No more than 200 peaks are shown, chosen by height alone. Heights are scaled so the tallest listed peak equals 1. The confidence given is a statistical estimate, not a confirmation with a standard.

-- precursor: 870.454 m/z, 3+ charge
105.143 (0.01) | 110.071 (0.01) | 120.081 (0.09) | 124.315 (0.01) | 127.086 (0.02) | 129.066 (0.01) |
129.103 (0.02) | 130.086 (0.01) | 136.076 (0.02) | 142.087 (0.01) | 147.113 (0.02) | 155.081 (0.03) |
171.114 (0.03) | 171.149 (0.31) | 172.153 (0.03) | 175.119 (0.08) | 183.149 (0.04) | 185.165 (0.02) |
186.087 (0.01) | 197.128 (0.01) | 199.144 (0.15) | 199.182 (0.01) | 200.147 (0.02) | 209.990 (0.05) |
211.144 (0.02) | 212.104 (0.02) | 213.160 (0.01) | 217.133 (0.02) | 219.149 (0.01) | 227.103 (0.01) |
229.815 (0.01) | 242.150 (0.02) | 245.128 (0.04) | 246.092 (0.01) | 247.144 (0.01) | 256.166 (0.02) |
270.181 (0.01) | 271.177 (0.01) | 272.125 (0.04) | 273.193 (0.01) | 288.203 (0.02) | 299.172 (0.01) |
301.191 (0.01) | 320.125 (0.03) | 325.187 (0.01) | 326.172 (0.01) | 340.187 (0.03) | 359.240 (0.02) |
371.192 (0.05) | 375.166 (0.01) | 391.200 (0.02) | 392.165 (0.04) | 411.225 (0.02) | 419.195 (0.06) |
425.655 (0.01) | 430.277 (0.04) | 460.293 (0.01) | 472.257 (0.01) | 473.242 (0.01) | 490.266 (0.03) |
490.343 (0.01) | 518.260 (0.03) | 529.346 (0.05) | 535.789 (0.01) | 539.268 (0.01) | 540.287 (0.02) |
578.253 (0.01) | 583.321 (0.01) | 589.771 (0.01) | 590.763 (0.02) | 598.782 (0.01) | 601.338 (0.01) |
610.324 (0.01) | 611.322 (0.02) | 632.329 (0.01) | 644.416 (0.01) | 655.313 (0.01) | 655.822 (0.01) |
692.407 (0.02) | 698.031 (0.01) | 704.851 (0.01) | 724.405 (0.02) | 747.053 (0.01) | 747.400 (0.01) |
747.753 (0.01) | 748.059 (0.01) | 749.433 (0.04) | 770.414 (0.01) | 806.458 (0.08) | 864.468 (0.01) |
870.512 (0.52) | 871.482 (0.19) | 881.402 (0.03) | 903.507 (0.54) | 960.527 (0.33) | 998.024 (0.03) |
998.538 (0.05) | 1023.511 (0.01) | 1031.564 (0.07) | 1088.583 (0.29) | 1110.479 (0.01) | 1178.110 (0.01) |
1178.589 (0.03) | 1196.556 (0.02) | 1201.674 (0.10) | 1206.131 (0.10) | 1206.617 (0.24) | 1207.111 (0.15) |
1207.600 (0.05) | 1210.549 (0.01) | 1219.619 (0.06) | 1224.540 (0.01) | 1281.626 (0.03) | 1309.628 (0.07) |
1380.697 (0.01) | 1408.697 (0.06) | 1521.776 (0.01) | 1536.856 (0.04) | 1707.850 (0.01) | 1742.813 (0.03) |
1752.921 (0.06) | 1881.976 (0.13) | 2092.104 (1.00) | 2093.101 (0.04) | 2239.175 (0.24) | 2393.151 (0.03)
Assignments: 147.113 y1, 960.527 y9, 1031.564 y10, 1088.583 y11, 1201.674 y12, 601.338 y12²⁺, 724.405 y14²⁺, 1309.628 b11, 1408.697 b12, 1521.776 b13, 129.103 y1-H2O, 130.086 y1-NH3, 472.257 y9-NH3²⁺, 535.789 y11-H2O²⁺, 864.468 p-H2O³⁺, 120.081 F immonium
Peptide call: (+42.01)-MNLFNTLTQGFVLGAANADKVTNK, probability 0.90
Modifications: acetylation on the N-terminus | Formula: C115H185N31O36S | Theoretical neutral mass: 2608.3319 Da | Share of listed intensity explained: 17% | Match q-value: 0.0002 | From protein: TrsB protein (SC09_contig8orf00223, A0A0D1IX56) | Observed mass: 2608.340 Da | Order not fixed by the main ion series: M1-G10, A16-N23

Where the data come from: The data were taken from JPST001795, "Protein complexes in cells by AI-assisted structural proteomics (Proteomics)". Derived from Bacillus subtilis subsp. subtilis str. 168. In-cell crosslinking mass spectrometry (DSSO crosslinker) and co-fractionation mass spectrometry were combined to identify protein–protein interactions in Bacillus subtilis 168. The interactions were then modelled with AlphaFold-Multimer. A whole-cell label-free proteome of untreated cells was used to estimate protein abundance. The peptides come from proteins digested with trypsin. The peptides were measured on Q Exactive.